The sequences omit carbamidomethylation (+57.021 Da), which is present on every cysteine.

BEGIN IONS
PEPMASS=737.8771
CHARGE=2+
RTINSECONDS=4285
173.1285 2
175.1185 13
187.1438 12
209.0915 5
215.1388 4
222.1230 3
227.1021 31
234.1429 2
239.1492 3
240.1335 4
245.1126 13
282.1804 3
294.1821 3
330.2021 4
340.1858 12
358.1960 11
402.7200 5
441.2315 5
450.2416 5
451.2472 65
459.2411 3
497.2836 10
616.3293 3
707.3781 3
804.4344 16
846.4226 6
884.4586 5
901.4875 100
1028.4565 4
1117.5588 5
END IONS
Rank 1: [Acetyl]-TTLTDPPKEQFR (99%)
PTMs: acetylation on the N-terminus | Molecular formula: C65H103N17O22 | Share of listed intensity explained: 87% | Cleavages seen: 8 of 11 | Protein match: Glutamate/glutamine/aspartate/asparagine ABC transporter, permease protein (SPO0520, Q5LW23) | Location: 2-13 | Species: Ruegeria pomeroyi | Observed mass: 1473.740 Da | Stretches of unproven order: T1-T2, K8-E9, Q10-F11
Ions assigned:
* 175.12 = y1+
* 187.14 = TL-CO internal
* 215.14 = TL internal
* 227.10 = b2-H2O+
* 245.11 = b2+
* 330.20 = a3+
* 340.19 = b3-H2O+
* 358.20 = b3+
* 402.72 = y6++
* 441.23 = b4-H2O+
* 450.24 = y3+
* 451.25 = y7++
* 459.24 = b4+
* 707.38 = y5+
* 804.43 = y6+
* 884.46 = y7-NH3+
* 901.49 = y7+
* 1117.56 = y9+

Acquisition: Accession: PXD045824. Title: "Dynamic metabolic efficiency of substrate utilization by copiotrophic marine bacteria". The study's record names Alteromonas macleodii and Ruegeria pomeroyi DSS-3. The sample: strain: DSS-3; material: cells; medium: acetate. For digestion, trypsin was used. The instrument was Orbitrap Fusion.